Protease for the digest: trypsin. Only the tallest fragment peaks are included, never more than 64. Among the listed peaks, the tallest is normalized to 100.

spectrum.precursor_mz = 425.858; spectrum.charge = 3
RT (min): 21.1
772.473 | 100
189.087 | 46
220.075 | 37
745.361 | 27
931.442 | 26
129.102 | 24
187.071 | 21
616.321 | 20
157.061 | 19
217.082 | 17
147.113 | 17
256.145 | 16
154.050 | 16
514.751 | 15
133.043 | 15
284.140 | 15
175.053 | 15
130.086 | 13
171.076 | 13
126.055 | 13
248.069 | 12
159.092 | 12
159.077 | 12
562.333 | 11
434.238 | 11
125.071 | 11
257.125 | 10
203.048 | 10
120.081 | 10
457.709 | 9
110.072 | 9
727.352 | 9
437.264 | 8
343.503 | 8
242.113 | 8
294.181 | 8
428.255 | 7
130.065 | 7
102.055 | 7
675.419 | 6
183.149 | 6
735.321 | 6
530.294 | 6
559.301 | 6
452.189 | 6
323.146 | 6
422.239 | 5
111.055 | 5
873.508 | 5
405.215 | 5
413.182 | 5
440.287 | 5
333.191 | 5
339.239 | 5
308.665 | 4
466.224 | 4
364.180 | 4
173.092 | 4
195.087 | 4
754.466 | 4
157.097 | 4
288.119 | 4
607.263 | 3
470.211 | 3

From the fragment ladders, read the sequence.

The precursor m/z of 425.858 at charge 3+ translates to a neutral mass of 1274.552 Da.

y series, C-terminal residue first, counted from water plus a proton (19.018):
y1 147.113: +128.095 = K
y2 294.181: +147.068 = F
y3 422.239: +128.058 = Q
y4 559.301: +137.062 = H
y5 616.321: +57.020 = G
y6 745.361: +129.040 = E
y7 931.442: +186.081 = W
From the end of the y ladder to the whole peptide (MH+): 344.12 = unidentified residues

Partial sequence: <344.12>WEGHQFK.

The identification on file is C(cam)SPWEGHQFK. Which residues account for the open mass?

C(cam)SP weighs 344.115, for the gap of 344.12.
Calculated mass 1274.550 Da; observed 1274.552 Da.

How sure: near certain
Identified fragments: 220.075 -> a2, 745.361 -> y6, 931.442 -> y7, 129.102 -> y1-H2O, 616.321 -> y5, 147.113 -> y1, 514.751 -> y8²⁺, 133.043 -> a1, 130.086 -> y1-NH3, 248.069 -> b2, 159.092 -> imm. W, 120.081 -> imm. F, 457.709 -> y7-NH3²⁺, 110.072 -> imm. H, 727.352 -> y6-H2O, 343.503 -> y8³⁺, 294.181 -> y2, 102.055 -> imm. E, 735.321 -> internal PWEGHQ, 559.301 -> y4, 452.189 -> internal EGHQ, 323.146 -> internal GHQ, 422.239 -> y3, 405.215 -> y3-NH3, 413.182 -> internal PWE, 308.665 -> y5²⁺, 466.224 -> y7²⁺, 364.180 -> y6-H2O²⁺, 607.263 -> internal PWEGH, 470.211 -> internal GHQF